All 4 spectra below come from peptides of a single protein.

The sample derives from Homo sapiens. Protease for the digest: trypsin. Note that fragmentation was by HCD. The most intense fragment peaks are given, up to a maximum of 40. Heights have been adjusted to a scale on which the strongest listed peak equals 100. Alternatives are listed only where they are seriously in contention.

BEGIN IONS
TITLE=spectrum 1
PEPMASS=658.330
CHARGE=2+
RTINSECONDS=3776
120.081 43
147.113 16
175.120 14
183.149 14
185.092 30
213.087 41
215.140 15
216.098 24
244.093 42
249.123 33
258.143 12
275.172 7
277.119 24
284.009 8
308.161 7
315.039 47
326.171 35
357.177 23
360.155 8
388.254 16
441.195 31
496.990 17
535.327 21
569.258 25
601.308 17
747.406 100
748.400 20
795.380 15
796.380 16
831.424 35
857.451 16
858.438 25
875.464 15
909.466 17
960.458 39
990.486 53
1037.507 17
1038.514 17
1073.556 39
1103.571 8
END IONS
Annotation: [(120.081, "imm F"), (147.113, "y1"), (185.092, "a2"), (213.087, "b2"), (216.098, "internal DQ-CO"), (244.093, "internal DQ"), (258.143, "y2-NH3"), (275.172, "y2"), (308.161, "b3-H2O"), (326.171, "b3"), (357.177, "internal LDQ"), (360.155, "internal PDF"), (388.254, "y3"), (441.195, "b4"), (535.327, "y4"), (569.258, "b5"), (747.406, "y6"), (857.451, "y7-H2O"), (858.438, "y7-NH3"), (875.464, "y7"), (990.486, "y8"), (1103.571, "y9")]
Call: DPLDQPDFLQK
Certainty: confident, 99%

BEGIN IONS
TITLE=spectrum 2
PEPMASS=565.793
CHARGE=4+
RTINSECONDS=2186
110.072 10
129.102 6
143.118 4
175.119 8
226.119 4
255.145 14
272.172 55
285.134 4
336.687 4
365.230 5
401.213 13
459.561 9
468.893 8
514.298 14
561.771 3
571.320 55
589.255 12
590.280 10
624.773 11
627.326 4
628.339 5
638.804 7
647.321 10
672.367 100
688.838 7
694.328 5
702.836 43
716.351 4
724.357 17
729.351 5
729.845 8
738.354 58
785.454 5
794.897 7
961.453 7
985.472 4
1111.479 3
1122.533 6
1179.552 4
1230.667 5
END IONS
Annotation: [(110.072, "imm H"), (175.119, "y1"), (226.119, "internal PQ"), (255.145, "y2-NH3"), (272.172, "y2"), (285.134, "internal HF"), (336.687, "y6^2+"), (365.230, "b3"), (401.213, "y3"), (468.893, "b12^3+"), (514.298, "y4"), (561.771, "b9^2+"), (571.320, "y5"), (590.280, "b10^2+"), (627.326, "b5"), (638.804, "b11^2+"), (672.367, "y6"), (694.328, "b12-NH3^2+"), (702.836, "b12^2+"), (729.351, "b13-H2O^2+"), (729.845, "b13-NH3^2+"), (738.354, "b13^2+"), (785.454, "y7"), (794.897, "b14^2+"), (985.472, "b8"), (1122.533, "b9"), (1179.552, "b10")]
Call: KVHFDTQEHGPQAITGLEPR
Certainty: confident, 99%

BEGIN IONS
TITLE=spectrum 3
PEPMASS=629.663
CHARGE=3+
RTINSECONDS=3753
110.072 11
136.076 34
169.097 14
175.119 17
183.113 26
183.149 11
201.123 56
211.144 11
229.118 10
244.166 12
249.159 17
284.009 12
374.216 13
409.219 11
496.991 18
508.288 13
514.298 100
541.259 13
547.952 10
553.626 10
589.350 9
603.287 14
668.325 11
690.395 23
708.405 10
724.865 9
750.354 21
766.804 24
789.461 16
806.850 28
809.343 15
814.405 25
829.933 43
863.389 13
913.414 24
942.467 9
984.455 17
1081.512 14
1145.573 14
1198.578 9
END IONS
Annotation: [(110.072, "imm H"), (175.119, "y1"), (201.123, "a2"), (229.118, "b2"), (514.298, "y4"), (553.626, "y14^3+"), (589.350, "internal PLLHQ"), (668.325, "y11^2+"), (724.865, "y12^2+"), (814.405, "y7"), (829.933, "y14^2+"), (942.467, "y8"), (1198.578, "y10")]
Call: EVPLLHQQQGQDPLER
Certainty: confident, 99%

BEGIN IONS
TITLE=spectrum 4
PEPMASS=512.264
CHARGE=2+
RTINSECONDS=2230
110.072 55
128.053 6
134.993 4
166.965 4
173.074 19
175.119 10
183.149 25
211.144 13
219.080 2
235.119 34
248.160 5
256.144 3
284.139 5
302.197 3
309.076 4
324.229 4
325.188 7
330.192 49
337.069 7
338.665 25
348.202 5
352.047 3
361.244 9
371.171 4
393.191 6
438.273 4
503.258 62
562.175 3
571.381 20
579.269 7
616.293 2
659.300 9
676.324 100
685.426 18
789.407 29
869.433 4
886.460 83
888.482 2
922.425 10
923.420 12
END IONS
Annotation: [(110.072, "imm H"), (175.119, "y1"), (183.149, "internal PL-CO"), (211.144, "internal PL"), (219.080, "internal SM"), (235.119, "b2"), (256.144, "internal PW-CO"), (284.139, "internal PW"), (330.192, "b3-H2O"), (338.665, "y5^2+"), (348.202, "b3"), (371.171, "internal PWS"), (393.191, "y3"), (503.258, "prec-H2O^2+"), (579.269, "y4"), (659.300, "y5-NH3"), (676.324, "y5"), (789.407, "y6"), (869.433, "y7-NH3"), (886.460, "y7")]
Call: HPLPWSMR
Certainty: confident, 99%

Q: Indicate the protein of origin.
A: Stabilizer of axonemal microtubules 4 (SAXO4, Q7Z5V6).

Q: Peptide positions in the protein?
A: HPLPWSMR (101-108), KVHFDTQEHGPQAITGLEPR (130-149), EVPLLHQQQGQDPLER (150-165), DPLDQPDFLQK (186-196).

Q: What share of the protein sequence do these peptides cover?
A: The covered part amounts to 55 of 425 residues (13%).